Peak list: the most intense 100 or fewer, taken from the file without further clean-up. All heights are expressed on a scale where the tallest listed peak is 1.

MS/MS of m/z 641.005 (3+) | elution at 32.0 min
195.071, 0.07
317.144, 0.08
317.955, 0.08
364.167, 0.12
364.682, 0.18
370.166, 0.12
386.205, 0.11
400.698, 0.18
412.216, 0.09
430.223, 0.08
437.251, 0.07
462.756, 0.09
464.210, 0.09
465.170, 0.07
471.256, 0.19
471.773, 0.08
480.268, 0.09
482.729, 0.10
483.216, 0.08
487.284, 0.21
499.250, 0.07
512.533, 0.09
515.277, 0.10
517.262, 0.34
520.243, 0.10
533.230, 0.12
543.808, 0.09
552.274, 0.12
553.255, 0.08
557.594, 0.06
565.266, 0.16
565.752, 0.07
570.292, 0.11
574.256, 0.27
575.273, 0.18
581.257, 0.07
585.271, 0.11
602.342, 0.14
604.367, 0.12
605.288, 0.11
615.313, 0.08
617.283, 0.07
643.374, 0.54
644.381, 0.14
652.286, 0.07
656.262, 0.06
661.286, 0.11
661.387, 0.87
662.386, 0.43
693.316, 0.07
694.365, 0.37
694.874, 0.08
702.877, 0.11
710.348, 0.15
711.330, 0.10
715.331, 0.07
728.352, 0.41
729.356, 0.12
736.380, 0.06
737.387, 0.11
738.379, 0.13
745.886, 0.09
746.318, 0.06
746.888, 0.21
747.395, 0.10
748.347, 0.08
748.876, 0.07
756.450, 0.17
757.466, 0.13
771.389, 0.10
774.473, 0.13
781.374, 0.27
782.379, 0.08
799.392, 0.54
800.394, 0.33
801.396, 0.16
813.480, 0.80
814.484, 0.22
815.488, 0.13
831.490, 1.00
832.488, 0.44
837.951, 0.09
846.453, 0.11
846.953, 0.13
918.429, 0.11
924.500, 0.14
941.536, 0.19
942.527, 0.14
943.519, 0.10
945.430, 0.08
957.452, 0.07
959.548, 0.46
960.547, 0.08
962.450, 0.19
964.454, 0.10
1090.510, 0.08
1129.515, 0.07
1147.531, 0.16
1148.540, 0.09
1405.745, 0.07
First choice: TQSISPNAYQGLGVSGLTK - confident
Mods: none; Molecular formula: C83H137N23O29; Theoretical neutral mass: 1919.9953 Da; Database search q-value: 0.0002; Species: Mycobacterium phage
Assignments:
ion	m/z
y9	831.490
y7	661.387
y9-18	813.480
y7-18	643.374
b8	799.392
y10	959.548
y9 iso1	832.488
y7 iso1	662.386
b7	728.352
y14-17^2+	694.365
b5	517.262
b8 iso1	800.394
b8-18	781.374
int(PNAYQ)	574.256
y9-18 iso1	814.484
y5-18	487.284
y10-18	941.536
b9	962.450
y8-18	756.450
b8 iso2	801.396
b11	1147.531
b7-18	710.348
y7-18 iso1	644.381
y10-17	942.527
y8	774.473
y9-18 iso2	815.488
y17^2+ iso1	846.953
y6	604.367
b7 iso1	729.356
y17^2+	846.453
y14^2+	702.877
y15-18^2+	737.387
b7-17	711.330
y10^2+	480.268
b4-18	412.216
y17-17^2+	837.951
b11 iso1	1148.540
b4	430.223
y10 iso1	960.547
b10	1090.510
b3	317.144
b8-18 iso1	782.379
y10-17^2+	471.773
b9-17	945.430
b5-18	499.250
b11-18	1129.515

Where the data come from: Taxon: Mycobacterium phage Bxb1. Pelleted phage particles lysed in 5% SDS/TEAB, S-trap trypsin digestion, desalting; nanoElute 2 with Aurora C18 column, 60 min gradient, timsTOF Pro 2 DDA-PASEF. Recorded for this sample: material: purified phage particles; extract: SDS lysate, S-trap tryptic digest. Digestion protease: trypsin. MS used: timsTOF Pro 2.